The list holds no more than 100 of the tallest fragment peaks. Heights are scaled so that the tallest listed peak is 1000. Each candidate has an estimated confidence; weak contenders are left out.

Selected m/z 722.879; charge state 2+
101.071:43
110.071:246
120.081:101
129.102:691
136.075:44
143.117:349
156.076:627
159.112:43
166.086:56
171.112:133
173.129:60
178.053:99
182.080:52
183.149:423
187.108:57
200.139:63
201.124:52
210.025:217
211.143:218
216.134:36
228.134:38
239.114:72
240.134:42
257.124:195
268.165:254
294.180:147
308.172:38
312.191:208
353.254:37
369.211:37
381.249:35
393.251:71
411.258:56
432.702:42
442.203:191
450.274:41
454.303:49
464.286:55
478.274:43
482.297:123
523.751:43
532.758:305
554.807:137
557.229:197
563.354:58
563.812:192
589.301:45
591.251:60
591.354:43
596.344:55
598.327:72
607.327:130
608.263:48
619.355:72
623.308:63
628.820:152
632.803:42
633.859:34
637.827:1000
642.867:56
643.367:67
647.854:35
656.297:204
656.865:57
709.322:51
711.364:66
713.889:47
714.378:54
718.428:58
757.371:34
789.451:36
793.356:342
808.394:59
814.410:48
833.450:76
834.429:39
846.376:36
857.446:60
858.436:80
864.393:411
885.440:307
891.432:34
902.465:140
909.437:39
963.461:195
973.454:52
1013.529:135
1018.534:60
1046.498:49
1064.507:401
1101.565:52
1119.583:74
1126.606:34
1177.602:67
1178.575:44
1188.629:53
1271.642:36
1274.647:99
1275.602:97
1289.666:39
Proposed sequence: GLPITVAHVDGQTH
Confidence in the match: near certain, 99%
PTMs: none
Calculated mass: 1443.7470 Da
Backbone bonds with an ion: 11 of 13
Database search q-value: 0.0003
Species: Homo sapiens
Termini: one end was not made by the enzyme
Peak annotations: 156.08 y1 | 257.12 y2 | 442.20 y4 | 557.23 y5 | 656.30 y6 | 793.36 y7 | 864.39 y8 | 432.70 y8^2 | 963.46 y9 | 1064.51 y10 | 532.76 y10^2 | 1177.60 y11 | 589.30 y11^2 | 1274.65 y12 | 637.83 y12^2 | 171.11 b2 | 268.17 b3 | 381.25 b4 | 482.30 b5 | 1188.63 b12 | 239.11 y2-H2O | 846.38 y8-H2O | 1046.50 y10-H2O | 523.75 y10-H2O^2 | 628.82 y12-H2O^2 | 464.29 b5-H2O | 563.35 b6-H2O | 143.12 a2 | 353.25 a4 | 454.30 a5 | 173.13 internal TV-CO | 183.15 internal LP-CO | 201.12 internal TV | 211.14 internal LP | 294.18 internal PIT-H2O | 308.17 internal VAH | 312.19 internal PIT | 411.26 internal PITV | 619.36 internal PITVAH | 101.07 immonium Q | 110.07 immonium H

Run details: Source species: Homo sapiens. Recorded for this sample: material: prefrontal cortex, sarkosyl-insoluble filament extract; clinical group: FTLD-TDP type C; extract: sarkosyl-insoluble, chymotrypsin digest; fraction: 3. Proteolysis: chymotrypsin. MS/MS on Q Exactive Plus, fragmentation by HCD.